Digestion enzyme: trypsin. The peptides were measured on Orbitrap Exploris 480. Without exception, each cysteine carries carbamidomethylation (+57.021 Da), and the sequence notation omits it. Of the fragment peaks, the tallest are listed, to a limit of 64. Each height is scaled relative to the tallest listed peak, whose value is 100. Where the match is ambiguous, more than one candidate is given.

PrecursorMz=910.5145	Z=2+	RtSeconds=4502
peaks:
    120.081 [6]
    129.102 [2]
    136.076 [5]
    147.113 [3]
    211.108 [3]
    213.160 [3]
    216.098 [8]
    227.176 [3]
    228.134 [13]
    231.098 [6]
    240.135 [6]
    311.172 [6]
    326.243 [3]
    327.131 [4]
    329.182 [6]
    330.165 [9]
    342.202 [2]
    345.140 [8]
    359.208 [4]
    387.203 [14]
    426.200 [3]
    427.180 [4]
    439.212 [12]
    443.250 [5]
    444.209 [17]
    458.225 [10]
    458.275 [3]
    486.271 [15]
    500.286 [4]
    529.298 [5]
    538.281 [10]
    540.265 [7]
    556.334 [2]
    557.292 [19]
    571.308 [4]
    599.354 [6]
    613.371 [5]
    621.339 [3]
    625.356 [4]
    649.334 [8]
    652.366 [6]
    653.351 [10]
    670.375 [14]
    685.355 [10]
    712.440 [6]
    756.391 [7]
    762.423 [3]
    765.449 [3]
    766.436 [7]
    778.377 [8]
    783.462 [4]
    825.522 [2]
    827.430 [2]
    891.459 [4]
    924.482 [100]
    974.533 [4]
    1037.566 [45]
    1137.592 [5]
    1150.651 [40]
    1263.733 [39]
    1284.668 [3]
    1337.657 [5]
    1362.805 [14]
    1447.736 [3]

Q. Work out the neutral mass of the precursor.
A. Result 1819.014 Da; calc: (m/z − 1.00728) × 2.

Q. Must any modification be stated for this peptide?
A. No reportable modification.

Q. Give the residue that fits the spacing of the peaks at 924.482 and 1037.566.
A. gap=113.084; residue=leucine or isoleucine (L/I); residue mass=113.084

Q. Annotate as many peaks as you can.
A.
- 147.113: y1 +K
- 538.281: y4 +VYE
- 685.355: y5 +F
- 756.391: y6 +A
- 827.430: y7 +A
- 924.482: y8 +P
- 1037.566: y9 +L
- 1150.651: y10 +L
- 1263.733: y11 +I
- 1362.805: y12 +V
- 228.134: b2 +IN
- 329.182: b3 +T
- 458.225: b4 +E
- 557.292: b5 +V
- 670.375: b6 +I
- 783.462: b7 +L
- 129.102: y1-18
- 211.108: b2-17
- 311.172: b3-18
- 540.265: b5-17
- 652.366: b6-18
- 653.351: b6-17
- 765.449: b7-18
- 766.436: b7-17
- 529.298: a5
- 213.160: internal VI
- 216.098: internal NT
- 227.176: internal IL
- 231.098: internal TE
- 240.135: internal PAA
- 326.243: internal VIL
- 327.131: internal NTE-18
- 330.165: internal TEV
- 342.202: internal EVI
- 345.140: internal NTE
- 387.203: internal PAAF
- 443.250: internal TEVI
- 444.209: internal NTEV
- 486.271: internal PAAFV
- 649.334: internal PAAFVY
- 120.081: F immonium
- 136.076: Y immonium

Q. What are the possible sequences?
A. INTEVILLPAAFVYEK (99%)

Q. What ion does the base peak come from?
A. The ion at m/z 924.482 is y8, corresponding to the last 8 residues (PAAFVYEK), charge 1+.